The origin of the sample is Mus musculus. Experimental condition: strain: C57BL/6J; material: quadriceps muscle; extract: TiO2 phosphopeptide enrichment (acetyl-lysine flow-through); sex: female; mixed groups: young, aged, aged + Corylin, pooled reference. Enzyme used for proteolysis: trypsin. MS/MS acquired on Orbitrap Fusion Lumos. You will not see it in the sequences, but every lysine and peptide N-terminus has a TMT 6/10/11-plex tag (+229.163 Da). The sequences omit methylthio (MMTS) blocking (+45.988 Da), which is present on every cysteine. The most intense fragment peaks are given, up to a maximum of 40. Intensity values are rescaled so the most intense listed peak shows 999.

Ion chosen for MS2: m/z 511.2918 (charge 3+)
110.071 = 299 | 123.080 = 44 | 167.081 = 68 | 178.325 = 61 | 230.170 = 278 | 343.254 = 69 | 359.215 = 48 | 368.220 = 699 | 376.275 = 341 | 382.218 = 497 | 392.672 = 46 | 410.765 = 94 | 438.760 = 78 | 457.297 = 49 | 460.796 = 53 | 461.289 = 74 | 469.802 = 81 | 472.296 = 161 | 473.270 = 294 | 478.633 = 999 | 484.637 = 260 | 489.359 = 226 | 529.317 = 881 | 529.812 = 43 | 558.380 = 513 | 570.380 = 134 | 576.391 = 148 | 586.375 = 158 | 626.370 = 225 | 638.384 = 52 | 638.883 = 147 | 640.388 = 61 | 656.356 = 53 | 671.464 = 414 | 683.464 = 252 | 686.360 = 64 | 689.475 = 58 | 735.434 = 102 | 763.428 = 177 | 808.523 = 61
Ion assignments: 376.275 (y1); 489.359 (y2); 656.356 (y3); 343.254 (b1); 472.296 (b2); 529.317 (b3); 626.370 (b4); 763.428 (b5); 382.218 (b5^2); 438.760 (b6^2); 558.380 (y3-H3PO4); 671.464 (y4-H3PO4); 808.523 (y5-H3PO4); 473.270 (b7-H3PO4^2); 529.812 (b8-H3PO4^2); 735.434 (a5); 478.633 (parent-H3PO4^3); 110.071 (immonium H); 230.170 (tag ion)
Likeliest peptide: LEGPHLS(ph)LK
Confidence: 99%
Modifications: phosphorylation on S7
Precursor error: -2.7 ppm
Matched intensity: 68%
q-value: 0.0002
Measured neutral mass: 1530.854 Da